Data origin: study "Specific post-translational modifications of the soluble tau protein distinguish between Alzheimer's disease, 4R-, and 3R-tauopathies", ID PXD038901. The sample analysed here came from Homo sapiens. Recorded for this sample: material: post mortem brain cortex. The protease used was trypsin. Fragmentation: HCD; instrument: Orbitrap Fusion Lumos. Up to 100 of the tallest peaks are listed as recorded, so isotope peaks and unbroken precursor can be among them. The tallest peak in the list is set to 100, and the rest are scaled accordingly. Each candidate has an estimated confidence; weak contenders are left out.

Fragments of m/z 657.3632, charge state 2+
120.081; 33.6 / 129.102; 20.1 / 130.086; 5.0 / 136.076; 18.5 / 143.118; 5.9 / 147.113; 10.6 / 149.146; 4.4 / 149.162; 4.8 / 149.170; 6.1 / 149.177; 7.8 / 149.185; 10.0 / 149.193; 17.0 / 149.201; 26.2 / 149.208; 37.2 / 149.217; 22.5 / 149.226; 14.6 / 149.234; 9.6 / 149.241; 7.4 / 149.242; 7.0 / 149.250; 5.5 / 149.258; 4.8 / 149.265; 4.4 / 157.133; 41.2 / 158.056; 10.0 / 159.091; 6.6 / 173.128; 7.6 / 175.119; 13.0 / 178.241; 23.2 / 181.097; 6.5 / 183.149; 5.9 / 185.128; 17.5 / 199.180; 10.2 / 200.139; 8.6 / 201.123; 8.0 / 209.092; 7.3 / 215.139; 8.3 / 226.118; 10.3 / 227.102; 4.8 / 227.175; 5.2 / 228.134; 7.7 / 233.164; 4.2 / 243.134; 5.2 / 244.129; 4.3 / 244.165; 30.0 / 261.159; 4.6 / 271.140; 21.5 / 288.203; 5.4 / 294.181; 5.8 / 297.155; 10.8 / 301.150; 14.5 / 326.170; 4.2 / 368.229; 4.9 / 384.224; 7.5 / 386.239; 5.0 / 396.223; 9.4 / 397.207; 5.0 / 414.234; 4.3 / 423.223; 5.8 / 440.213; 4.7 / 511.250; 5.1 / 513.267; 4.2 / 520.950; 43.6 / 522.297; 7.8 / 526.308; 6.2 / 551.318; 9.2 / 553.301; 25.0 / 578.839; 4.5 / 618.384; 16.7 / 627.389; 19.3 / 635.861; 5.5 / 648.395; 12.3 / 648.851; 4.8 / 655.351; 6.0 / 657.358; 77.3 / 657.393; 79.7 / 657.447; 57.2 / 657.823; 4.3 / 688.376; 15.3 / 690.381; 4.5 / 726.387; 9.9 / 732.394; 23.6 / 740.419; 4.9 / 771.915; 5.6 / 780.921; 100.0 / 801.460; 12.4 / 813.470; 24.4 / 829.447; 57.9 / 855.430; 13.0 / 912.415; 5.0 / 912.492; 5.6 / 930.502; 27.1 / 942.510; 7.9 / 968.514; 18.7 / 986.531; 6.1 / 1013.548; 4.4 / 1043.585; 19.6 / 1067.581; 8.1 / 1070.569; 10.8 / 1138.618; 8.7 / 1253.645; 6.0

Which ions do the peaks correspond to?
y1 +K 147.113, y2 +F 294.181, y5 +GSL 551.318, y6 +H 688.376, y7 +I 801.460, y8 +E 930.502, y9 +L 1043.585, y9^2 522.297, y10^2 +L 578.839, b1 +[Carbamyl]-N 158.056, b2 +L 271.140, b3 +L 384.224, b4 +E 513.267, y1-H2O 129.102, y1-NH3 130.086, y8-H2O 912.492, precursor-NH3^2 648.851, imm F 120.081

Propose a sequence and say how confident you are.
[Carbamyl]-NLLEIHGSLFK, strong

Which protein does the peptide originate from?
NAD-dependent protein deacylase sirtuin-5, mitochondrial (SIRT5, Q9NXA8), residues 153 to 163.

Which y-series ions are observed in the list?
y1, y2, y5, y6, y7, y8, y9 and y10.

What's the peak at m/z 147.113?
Assignment for m/z 147.113: y1, i.e. the last residue (K), charge 1+.

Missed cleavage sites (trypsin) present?
There are none.